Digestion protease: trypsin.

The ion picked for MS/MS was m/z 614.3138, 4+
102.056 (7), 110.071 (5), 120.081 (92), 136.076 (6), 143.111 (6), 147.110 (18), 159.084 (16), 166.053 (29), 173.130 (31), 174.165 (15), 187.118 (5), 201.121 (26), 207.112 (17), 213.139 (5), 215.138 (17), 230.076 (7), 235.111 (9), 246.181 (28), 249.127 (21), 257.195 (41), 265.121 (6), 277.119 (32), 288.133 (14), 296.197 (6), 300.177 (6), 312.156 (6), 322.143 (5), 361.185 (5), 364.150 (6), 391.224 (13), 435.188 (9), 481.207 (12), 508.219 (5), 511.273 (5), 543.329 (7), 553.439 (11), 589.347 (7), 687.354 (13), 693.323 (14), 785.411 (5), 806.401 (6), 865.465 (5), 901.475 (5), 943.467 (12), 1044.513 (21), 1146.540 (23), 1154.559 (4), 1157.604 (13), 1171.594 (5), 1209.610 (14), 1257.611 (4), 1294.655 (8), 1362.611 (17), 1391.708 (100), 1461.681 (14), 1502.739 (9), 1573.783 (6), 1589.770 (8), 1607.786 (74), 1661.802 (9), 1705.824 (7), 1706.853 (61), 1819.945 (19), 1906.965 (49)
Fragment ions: 147.11 (y(1)) | 246.18 (y(2)) | 693.32 (y(6)) | 806.40 (y(7)) | 943.47 (y(8)) | 1044.51 (y(9)) | 1157.60 (y(10)) | 1294.66 (y(11)) | 1391.71 (y(12)) | 1607.79 (y(14)) | 1706.85 (y(15)) | 1819.95 (y(16)) | 1906.97 (y(17)) | 435.19 (b(4)) | 1154.56 (b(21)++) | 687.35 (y(12)-H2O++) | 1502.74 (y(13)-H2O) | 1589.77 (y(14)-H2O) | 901.48 (y(16)-H2O++) | 288.13 (b(3)-H2O) | 173.13 (int IS-CO) | 201.12 (int IS) | 215.14 (int LT) | 277.12 (int FE) | 364.15 (int SFE) | 102.06 (imm(E)) | 110.07 (imm(H)) | 120.08 (imm(F))
Suggested sequence: ASFEISLVSEPHLTHLSNMDVK - 99%
Mass error: +0.0 ppm
Explained intensity: 65%
Measured neutral mass: 2453.226 Da
Order taken from the database: A1-E4, S9-E10, S17-D20